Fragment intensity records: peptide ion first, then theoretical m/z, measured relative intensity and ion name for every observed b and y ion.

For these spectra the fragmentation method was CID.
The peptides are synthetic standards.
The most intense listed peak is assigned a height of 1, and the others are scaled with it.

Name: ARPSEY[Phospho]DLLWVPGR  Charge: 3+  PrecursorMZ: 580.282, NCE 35
175.119; 0.02 y1+
307.674; 0.10 y5++
329.193; 0.24 y3+
364.216; 0.04 y6++
392.655; 0.01 b6++
412.230; 0.01 b4+
420.758; 0.01 y7++
428.262; 0.22 y4+
450.168; 0.03 b7++
478.272; 0.03 y8++
506.710; 0.10 b8++
541.273; 0.08 b5+
563.252; 1.00 b9++
599.786; 0.01 y9++
614.341; 0.46 y5+
656.292; 0.52 b10++
664.308; 0.01 y10++
705.826; 0.41 b11++
727.425; 0.03 y6+
754.353; 0.01 b12++
756.350; 0.07 y12++
782.863; 0.02 b13++
784.303; 0.02 b6+
834.401; 0.03 y13++
899.329; 0.03 b7+
955.536; 0.02 y8+
1012.414; 0.09 b8+
1125.498; 0.07 b9+

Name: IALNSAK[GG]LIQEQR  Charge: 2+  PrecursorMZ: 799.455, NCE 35
298.213; 0.04 b3+
303.178; 0.22 y2+
412.255; 0.05 b4+
432.220; 0.31 y3+
499.287; 0.02 b5+
514.796; 0.04 y7++
550.315; 0.03 y8++
560.279; 1.00 y4+
570.325; 0.05 b6+
593.831; 0.06 y9++
650.852; 0.32 y10++
673.363; 0.59 y5+
707.394; 0.42 y11++
742.913; 0.69 y12++
786.447; 0.56 y6+
812.462; 0.12 b7+
925.547; 0.23 b8+
1028.585; 0.42 y7+
1038.631; 0.44 b9+
1099.622; 0.23 y8+
1166.689; 0.18 b10+
1186.654; 0.28 y9+
1295.732; 0.10 b11+
1300.697; 0.10 y10+
1413.781; 0.02 y11+
1423.790; 0.07 b12+

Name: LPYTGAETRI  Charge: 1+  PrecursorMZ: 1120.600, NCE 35
389.251; 0.09 y3+
646.352; 0.02 y6+
732.356; 0.03 b7+
747.400; 0.04 y7+
833.404; 0.01 b8+
910.463; 0.11 y8+
989.505; 0.22 b9+
1007.516; 1.00 y9+

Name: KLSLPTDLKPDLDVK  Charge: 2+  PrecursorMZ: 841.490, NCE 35
242.186; 0.02 b2+
246.181; 0.08 y2+
329.218; 0.02 b3+
361.208; 0.03 y3+
442.302; 0.25 b4+
474.292; 0.21 y4+
539.355; 0.02 b5+
604.848; 0.02 b11++
620.843; 0.12 y11++
640.403; 0.03 b6+
661.390; 0.03 b12++
677.385; 0.04 y12++
686.372; 0.51 y6+
718.903; 0.38 b13++
720.901; 0.35 y13++
755.430; 0.57 b7+
768.438; 0.37 b14++
777.443; 0.51 y14++
814.467; 0.18 y7+
868.514; 0.20 b8+
927.551; 0.56 y8+
996.609; 0.44 b9+
1042.578; 0.05 y9+
1093.662; 0.02 b10+
1143.626; 0.05 y10+
1208.688; 0.32 b11+
1240.678; 1.00 y11+
1321.773; 0.05 b12+
1353.762; 0.06 y12+
1436.800; 0.39 b13+
1440.794; 0.08 y13+
1535.868; 0.03 b14+
1553.879; 0.03 y14+

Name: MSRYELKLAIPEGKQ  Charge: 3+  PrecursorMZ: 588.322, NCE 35
219.080; 0.01 b2+
279.648; 0.04 y5++
332.193; 0.11 y3+
336.190; 0.01 y6++
375.181; 0.03 b3+
428.250; 0.02 y8++
454.737; 0.08 b7++
461.235; 0.02 y4+
492.298; 0.04 y9++
511.279; 0.47 b8++
538.244; 0.04 b4+
546.797; 0.23 b9++
548.840; 0.21 y10++
558.288; 0.97 y5+
603.339; 0.25 b10++
613.361; 0.03 y11++
651.866; 0.04 b11++
667.287; 0.27 b5+
671.372; 0.17 y6+
716.387; 0.17 b12++
742.409; 0.18 y7+
744.898; 0.07 b13++
780.371; 0.43 b6+
808.945; 1.00 b14++
816.459; 0.03 y14++
855.493; 0.12 y8+
908.466; 0.16 b7+
1021.550; 0.03 b8+
1092.587; 0.02 b9+
1205.671; 0.08 b10+

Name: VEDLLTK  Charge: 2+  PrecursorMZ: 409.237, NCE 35
147.113; 0.02 y1+
229.118; 0.38 b2+
248.160; 0.05 y2+
344.145; 0.04 b3+
361.245; 0.04 y3+
457.229; 0.02 b4+
474.329; 0.05 y4+
570.313; 0.02 b5+
589.356; 1.00 y5+
671.361; 0.02 b6+
718.398; 0.31 y6+